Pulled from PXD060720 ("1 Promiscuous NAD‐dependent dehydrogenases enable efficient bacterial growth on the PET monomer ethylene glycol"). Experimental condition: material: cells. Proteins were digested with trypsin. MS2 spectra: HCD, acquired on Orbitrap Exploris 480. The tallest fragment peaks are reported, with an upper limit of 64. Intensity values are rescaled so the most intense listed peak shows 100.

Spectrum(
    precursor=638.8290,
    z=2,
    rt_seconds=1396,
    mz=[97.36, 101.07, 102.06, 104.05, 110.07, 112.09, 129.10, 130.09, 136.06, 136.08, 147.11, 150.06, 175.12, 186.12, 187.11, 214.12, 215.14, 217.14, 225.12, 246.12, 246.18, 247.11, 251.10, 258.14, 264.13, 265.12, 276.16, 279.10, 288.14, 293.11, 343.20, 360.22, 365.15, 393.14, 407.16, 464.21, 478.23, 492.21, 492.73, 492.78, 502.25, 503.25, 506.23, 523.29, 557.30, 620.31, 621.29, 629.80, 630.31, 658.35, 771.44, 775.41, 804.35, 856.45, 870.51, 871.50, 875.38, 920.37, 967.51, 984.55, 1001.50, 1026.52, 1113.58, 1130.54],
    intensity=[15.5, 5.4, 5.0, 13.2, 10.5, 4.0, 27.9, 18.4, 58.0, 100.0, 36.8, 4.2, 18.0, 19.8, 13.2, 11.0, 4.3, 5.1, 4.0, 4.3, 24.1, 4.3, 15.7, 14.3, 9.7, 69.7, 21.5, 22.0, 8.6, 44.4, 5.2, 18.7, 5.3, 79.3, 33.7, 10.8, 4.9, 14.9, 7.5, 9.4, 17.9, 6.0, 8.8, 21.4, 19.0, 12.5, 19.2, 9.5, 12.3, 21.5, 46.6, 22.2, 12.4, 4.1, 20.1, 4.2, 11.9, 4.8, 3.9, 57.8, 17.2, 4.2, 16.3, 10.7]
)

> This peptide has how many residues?
10 residues in total.

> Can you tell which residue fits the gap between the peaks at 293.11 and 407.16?
A gap of 114.05 fits asparagine (N), residue mass 114.04.

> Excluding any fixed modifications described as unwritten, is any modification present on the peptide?
Nope.

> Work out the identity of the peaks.
147.11,y1 +K
276.16,y2 +E
502.25,y4 +PE
658.35,y5 +R
771.44,y6 +L
870.51,y7 +V
984.55,y8 +N
492.78,y8++
1113.58,y9 +E
557.30,y9++
293.11,b2 +YE
407.16,b3 +N
506.23,b4 +V
775.41,b6 +LR
1001.50,b8 +PE
1130.54,b9 +E
129.10,y1-H2O
130.09,y1-NH3
258.14,y2-H2O
967.51,y8-NH3
265.12,a2
478.23,a4
186.12,int(NV-CO)
214.12,int(NV)
102.06,E immonium
112.09,R-NH3 immonium
136.08,Y immonium

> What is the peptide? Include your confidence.
1. YENVLRPEEK	confident